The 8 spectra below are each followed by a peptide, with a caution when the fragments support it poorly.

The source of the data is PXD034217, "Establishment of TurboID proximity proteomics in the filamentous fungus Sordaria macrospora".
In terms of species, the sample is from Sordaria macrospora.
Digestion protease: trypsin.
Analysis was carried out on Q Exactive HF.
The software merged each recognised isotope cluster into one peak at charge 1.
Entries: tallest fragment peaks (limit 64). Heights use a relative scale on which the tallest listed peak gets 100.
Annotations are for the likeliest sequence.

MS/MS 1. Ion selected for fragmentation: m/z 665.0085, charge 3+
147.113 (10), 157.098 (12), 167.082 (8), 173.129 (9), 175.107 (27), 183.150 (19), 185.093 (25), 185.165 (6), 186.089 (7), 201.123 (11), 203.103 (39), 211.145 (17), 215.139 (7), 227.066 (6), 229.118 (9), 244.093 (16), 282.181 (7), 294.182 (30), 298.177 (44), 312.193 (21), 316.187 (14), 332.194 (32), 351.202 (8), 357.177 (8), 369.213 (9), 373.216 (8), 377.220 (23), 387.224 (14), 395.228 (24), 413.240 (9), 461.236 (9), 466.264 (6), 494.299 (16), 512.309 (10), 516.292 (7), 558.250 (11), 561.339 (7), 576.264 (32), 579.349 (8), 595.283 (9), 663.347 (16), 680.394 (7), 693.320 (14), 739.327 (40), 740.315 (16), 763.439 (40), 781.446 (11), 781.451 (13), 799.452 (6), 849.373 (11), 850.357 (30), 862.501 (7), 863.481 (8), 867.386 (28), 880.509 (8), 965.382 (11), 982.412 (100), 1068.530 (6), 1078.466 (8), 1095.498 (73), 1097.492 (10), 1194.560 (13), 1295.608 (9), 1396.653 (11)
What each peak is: 147.113 -> y1; 173.129 -> internal TV-CO; 175.107 -> a2; 183.150 -> internal PL-CO; 185.093 -> b2-H2O; 186.089 -> internal GQ; 201.123 -> internal TV; 203.103 -> b2; 211.145 -> internal PL; 215.139 -> internal TL; 229.118 -> internal ID; 244.093 -> internal DQ; 282.181 -> internal LAP; 294.182 -> internal PLT-H2O; 298.177 -> b3-H2O; 312.193 -> internal PLT; 316.187 -> b3; 332.194 -> y3; 357.177 -> internal IDQ; 369.213 -> b4-H2O; 387.224 -> b4; 413.240 -> internal PLTT; 461.236 -> y4; 466.264 -> b5-H2O; 512.309 -> internal PLTTV; 558.250 -> y5-H2O; 576.264 -> y5; 579.349 -> b6-H2O; 680.394 -> b7-H2O; 739.327 -> y6; 781.446 -> b8-H2O; 799.452 -> b8; 849.373 -> y7-H2O; 850.357 -> y7-NH3; 867.386 -> y7; 880.509 -> b9-H2O; 965.382 -> y8-NH3; 982.412 -> y8; 1078.466 -> y9-NH3; 1095.498 -> y9; 1194.560 -> y10; 1295.608 -> y11; 1396.653 -> y12
What it could be:
  TTLAPLTTVIDQYS[Formyl]EGQK: strong
Intensity explained: 76%
Protein: Biotin carboxylase (SMACR_09567, A0A8S8ZG96)

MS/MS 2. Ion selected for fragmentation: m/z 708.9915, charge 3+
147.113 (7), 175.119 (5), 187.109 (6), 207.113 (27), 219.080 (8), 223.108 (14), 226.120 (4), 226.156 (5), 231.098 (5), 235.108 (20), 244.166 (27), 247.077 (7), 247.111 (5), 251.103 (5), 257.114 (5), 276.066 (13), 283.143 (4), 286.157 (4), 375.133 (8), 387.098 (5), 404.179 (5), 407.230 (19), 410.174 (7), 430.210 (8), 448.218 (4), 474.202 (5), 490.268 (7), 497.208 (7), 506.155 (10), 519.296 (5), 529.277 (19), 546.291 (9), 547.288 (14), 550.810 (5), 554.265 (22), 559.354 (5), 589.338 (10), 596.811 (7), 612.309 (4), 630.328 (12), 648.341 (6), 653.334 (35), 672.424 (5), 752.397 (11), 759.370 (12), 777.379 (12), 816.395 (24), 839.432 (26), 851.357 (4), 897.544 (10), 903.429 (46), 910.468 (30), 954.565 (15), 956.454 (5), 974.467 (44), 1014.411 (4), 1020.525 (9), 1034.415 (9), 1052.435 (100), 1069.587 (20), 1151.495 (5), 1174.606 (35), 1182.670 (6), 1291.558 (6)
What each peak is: 147.113 -> y1; 187.109 -> internal SV; 223.108 -> internal SY-CO; 226.156 -> y2-H2O; 231.098 -> internal TE; 244.166 -> y2; 247.111 -> internal VM[Oxidation]; 251.103 -> internal SY; 276.066 -> internal C[Carbamidomethyl]D; 286.157 -> b2-H2O; 375.133 -> internal C[Carbamidomethyl]DV; 407.230 -> y3; 410.174 -> internal YVM[Oxidation]; 430.210 -> b4-H2O; 448.218 -> b4; 490.268 -> y4-CH4SO; 497.208 -> internal SYVM[Oxidation]; 506.155 -> internal TEC[Carbamidomethyl]D; 519.296 -> a5; 529.277 -> b5-H2O; 547.288 -> b5; 554.265 -> y4; 589.338 -> y5-CH4SO; 630.328 -> b6-H2O; 648.341 -> b6; 653.334 -> y5; 752.397 -> y6-CH4SO; 759.370 -> b7-H2O; 777.379 -> b7; 816.395 -> y6; 839.432 -> y7-CH4SO; 851.357 -> b15-NH3++; 903.429 -> y7; 910.468 -> y8-CH4SO; 956.454 -> y8-H2O; 974.467 -> y8; 1052.435 -> b9; 1151.495 -> b10; 1291.558 -> b12-H2O
What it could be:
  [Formyl]-KFGSVTEC[Carbamidomethyl]DVASYVM[Oxidation]YPK: moderate
  KFGS[Formyl]VTEC[Carbamidomethyl]DVASYVM[Oxidation]YPK: very weak
Protein: Pyruvate carboxylase (SMACR_05967, A0A8S8ZUM7)

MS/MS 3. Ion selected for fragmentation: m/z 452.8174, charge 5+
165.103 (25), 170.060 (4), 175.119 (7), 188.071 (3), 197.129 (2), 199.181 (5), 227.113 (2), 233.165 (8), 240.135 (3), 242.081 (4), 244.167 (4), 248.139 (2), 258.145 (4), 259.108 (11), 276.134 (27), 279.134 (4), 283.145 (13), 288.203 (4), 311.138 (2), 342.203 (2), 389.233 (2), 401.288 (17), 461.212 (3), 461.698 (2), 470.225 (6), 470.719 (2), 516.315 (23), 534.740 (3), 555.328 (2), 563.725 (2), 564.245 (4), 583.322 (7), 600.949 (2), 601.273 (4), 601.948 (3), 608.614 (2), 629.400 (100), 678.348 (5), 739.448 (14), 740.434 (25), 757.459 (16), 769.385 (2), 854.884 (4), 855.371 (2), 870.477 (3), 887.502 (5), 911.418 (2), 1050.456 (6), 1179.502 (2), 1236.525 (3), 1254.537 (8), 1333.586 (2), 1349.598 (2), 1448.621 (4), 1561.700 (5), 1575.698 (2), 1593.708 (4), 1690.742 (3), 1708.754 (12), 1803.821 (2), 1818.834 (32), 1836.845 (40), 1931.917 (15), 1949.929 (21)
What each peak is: 258.145 -> y2-H2O; 283.145 -> a2; 311.138 -> b2; 342.203 -> internal VEL; 389.233 -> y3; 534.740 -> y8++; 1050.456 -> y8-H2O; 1179.502 -> y9-H2O; 1236.525 -> y10-H2O; 1254.537 -> y10; 1349.598 -> y11-H2O; 1575.698 -> y13-H2O; 1593.708 -> y13; 1818.834 -> y15-H2O; 1836.845 -> y15; 1931.917 -> y16-H2O; 1949.929 -> y16
What it could be:
  YFLSRPEIGEEFHVELEK + a calcium ion in place of two protons (+37.947 Da) (site open): weak

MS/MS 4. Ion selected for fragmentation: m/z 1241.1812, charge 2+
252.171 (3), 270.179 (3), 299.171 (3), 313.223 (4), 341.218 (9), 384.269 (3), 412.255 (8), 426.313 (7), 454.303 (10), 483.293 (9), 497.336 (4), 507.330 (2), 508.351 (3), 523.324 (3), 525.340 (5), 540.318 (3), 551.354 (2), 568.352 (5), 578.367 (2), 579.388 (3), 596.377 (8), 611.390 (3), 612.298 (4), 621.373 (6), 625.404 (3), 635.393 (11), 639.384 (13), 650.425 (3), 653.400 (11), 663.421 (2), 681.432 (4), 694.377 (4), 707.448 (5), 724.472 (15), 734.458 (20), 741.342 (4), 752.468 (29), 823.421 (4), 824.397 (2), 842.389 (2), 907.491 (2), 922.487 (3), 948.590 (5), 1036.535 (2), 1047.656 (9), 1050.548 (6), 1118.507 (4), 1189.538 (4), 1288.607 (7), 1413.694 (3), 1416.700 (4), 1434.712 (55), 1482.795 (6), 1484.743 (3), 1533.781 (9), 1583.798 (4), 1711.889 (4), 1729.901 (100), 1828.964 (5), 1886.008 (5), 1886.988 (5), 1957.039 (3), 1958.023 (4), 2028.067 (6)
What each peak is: 252.171 -> b2-H2O; 270.179 -> b2; 299.171 -> internal AAGV; 313.223 -> a3; 341.218 -> b3; 454.303 -> b4; 507.330 -> b5-H2O; 525.340 -> b5; 578.367 -> b6-H2O; 596.377 -> b6; 625.404 -> a7; 635.393 -> b7-H2O; 653.400 -> b7; 694.377 -> y6; 724.472 -> a8; 734.458 -> b8-H2O; 752.468 -> b8; 823.421 -> y7; 922.487 -> y8; 948.590 -> b10; 1047.656 -> b11; 1050.548 -> y10; 1416.700 -> y14-H2O; 1434.712 -> y14; 1533.781 -> y15; 1711.889 -> y17-H2O; 1729.901 -> y17; 1828.964 -> y18; 1886.008 -> y19; 1957.039 -> y20; 2028.067 -> y21
What it could be:
  K[Formyl]LAIAAGVPVVPGTEGAVETFEAVK: weak
  [Formyl]-KLAIAAGVPVVPGTEGAVETFEAVK: weak
Protein: Pyruvate carboxylase (SMACR_05967, A0A8S8ZUM7)

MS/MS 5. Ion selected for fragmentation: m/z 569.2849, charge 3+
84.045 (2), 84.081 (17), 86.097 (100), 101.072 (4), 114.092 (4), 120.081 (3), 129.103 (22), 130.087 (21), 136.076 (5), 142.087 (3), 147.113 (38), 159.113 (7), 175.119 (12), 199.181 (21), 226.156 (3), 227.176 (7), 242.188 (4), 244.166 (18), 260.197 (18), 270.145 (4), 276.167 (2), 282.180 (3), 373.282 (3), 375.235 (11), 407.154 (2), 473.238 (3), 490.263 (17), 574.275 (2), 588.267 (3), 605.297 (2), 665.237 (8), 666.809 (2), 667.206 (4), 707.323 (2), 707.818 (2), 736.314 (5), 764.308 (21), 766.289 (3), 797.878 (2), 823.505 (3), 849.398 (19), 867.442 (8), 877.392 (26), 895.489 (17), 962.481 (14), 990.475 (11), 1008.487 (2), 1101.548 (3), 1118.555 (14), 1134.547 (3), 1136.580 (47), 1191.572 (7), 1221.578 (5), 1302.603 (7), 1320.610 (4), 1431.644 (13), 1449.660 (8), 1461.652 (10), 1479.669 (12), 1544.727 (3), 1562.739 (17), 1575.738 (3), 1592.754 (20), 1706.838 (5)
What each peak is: no ion series assigned
What it could be: no peptide assigned

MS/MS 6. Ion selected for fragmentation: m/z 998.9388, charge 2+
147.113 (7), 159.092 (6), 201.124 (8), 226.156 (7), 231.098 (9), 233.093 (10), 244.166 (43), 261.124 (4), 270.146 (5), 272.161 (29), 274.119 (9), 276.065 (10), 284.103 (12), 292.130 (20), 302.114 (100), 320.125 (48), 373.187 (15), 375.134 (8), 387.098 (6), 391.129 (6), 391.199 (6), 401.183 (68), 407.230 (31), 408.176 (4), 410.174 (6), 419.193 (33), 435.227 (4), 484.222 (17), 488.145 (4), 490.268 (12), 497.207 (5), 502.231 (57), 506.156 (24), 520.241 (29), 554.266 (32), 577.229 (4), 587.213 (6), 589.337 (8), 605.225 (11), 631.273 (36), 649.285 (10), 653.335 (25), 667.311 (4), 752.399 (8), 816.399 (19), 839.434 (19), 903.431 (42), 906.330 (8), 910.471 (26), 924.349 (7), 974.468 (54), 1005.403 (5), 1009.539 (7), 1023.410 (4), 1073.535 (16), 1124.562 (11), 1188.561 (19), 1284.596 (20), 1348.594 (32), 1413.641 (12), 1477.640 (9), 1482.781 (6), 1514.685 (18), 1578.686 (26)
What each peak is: 147.113 -> y1; 201.124 -> internal VT; 226.156 -> y2-H2O; 231.098 -> internal TE; 233.093 -> b2; 244.166 -> y2; 261.124 -> internal YP; 276.065 -> internal C[Carbamidomethyl]D; 292.130 -> a3; 302.114 -> b3-H2O; 320.125 -> b3; 375.134 -> internal C[Carbamidomethyl]DV; 391.129 -> internal TEC[Carbamidomethyl]; 391.199 -> a4; 401.183 -> b4-H2O; 407.230 -> y3; 410.174 -> internal YVM[Oxidation]; 419.193 -> b4; 490.268 -> y4-CH4SO; 497.207 -> internal SYVM[Oxidation]; 502.231 -> b5-H2O; 506.156 -> internal TEC[Carbamidomethyl]D; 520.241 -> b5; 554.266 -> y4; 589.337 -> y5-CH4SO; 631.273 -> b6-H2O; 649.285 -> b6; 653.335 -> y5; 752.399 -> y6-CH4SO; 816.399 -> y6; 839.434 -> y7-CH4SO; 903.431 -> y7; 906.330 -> b8-H2O; 910.471 -> y8-CH4SO; 924.349 -> b8; 974.468 -> y8; 1005.403 -> b9-H2O; 1009.539 -> y9-CH4SO; 1023.410 -> b9; 1073.535 -> y9; 1124.562 -> y10-CH4SO; 1188.561 -> y10; 1284.596 -> y11-CH4SO; 1348.594 -> y11; 1413.641 -> y12-CH4SO; 1477.640 -> y12; 1514.685 -> y13-CH4SO; 1578.686 -> y13
What it could be:
  [Formyl]-FGSVTEC[Carbamidomethyl]DVASYVM[Oxidation]YPK: strong
Intensity explained: 88%
Protein: Pyruvate carboxylase (SMACR_05967, A0A8S8ZUM7)

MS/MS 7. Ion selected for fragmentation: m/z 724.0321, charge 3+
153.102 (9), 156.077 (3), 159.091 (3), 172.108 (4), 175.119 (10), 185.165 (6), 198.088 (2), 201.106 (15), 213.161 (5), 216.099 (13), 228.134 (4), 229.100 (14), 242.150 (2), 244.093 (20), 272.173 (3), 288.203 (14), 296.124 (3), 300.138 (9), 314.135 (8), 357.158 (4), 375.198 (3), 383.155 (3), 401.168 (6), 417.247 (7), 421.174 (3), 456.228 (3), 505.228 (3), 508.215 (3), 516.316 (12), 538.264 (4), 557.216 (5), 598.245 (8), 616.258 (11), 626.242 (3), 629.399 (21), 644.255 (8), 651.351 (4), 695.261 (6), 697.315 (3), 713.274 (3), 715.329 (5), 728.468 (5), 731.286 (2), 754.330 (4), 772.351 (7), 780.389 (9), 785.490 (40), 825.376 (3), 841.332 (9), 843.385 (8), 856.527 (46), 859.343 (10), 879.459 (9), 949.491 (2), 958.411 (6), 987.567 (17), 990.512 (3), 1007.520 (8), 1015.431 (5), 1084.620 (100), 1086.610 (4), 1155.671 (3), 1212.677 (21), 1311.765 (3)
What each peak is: 175.119 -> y1; 185.165 -> internal VL-CO; 201.106 -> internal PM-CO; 213.161 -> internal VL; 216.099 -> a2; 228.134 -> internal QV; 229.100 -> internal PM; 244.093 -> b2; 288.203 -> y2; 296.124 -> internal PTD-H2O; 300.138 -> internal APM; 314.135 -> internal PTD; 357.158 -> internal GAPM; 401.168 -> internal PTDS; 417.247 -> y3; 456.228 -> internal PMAGV; 516.316 -> y4; 557.216 -> b5; 616.258 -> a6; 626.242 -> b6-H2O; 629.399 -> y5; 644.255 -> b6; 713.274 -> b7-H2O; 728.468 -> y6; 731.286 -> b7; 785.490 -> y7; 841.332 -> b8-H2O; 856.527 -> y8; 859.343 -> b8; 958.411 -> b9; 987.567 -> y9; 1015.431 -> b10; 1084.620 -> y10; 1212.677 -> y12
What it could be:
  AD[Carbamidomethyl]PTDSSQVGAPMAGVLVELR: weak
  [Carbamidomethyl]-ADPTDSSQVGAPMAGVLVELR: very weak

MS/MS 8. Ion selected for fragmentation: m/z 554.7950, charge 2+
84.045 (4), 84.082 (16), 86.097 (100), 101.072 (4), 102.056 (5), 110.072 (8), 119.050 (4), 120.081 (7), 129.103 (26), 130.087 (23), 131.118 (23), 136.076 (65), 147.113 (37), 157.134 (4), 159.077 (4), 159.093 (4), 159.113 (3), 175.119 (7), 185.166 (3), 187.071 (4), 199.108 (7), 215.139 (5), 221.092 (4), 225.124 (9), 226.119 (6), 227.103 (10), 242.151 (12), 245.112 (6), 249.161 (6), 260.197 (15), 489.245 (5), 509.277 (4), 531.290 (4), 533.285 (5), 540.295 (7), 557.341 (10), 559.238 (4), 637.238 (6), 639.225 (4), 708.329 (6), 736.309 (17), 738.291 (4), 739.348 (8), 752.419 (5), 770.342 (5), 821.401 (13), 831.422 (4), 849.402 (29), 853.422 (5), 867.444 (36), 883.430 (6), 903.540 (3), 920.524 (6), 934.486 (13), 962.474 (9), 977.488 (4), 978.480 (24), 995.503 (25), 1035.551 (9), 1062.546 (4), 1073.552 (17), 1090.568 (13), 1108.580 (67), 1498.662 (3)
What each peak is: 84.045 -> immonium E-H2O; 84.082 -> immonium K-NH3; 86.097 -> immonium L/I; 101.072 -> immonium Q; 102.056 -> immonium E; 129.103 -> y1-H2O; 130.087 -> y1-NH3; 147.113 -> y1; 225.124 -> b2-NH3; 242.151 -> b2; 260.197 -> y2; 489.245 -> y8-H2O++; 637.238 -> b5; 736.309 -> b6; 752.419 -> y6; 821.401 -> a7; 849.402 -> b7; 867.444 -> y7; 934.486 -> a8; 962.474 -> b8; 977.488 -> y8-H2O; 978.480 -> y8-NH3; 995.503 -> y8; 1108.580 -> prec
What it could be:
  LQDEEVILK with a sodium ion in place of a proton (+21.982 Da); the site is not settled: strong
Protein: Biotin carboxylase (SMACR_09567, A0A8S8ZG96)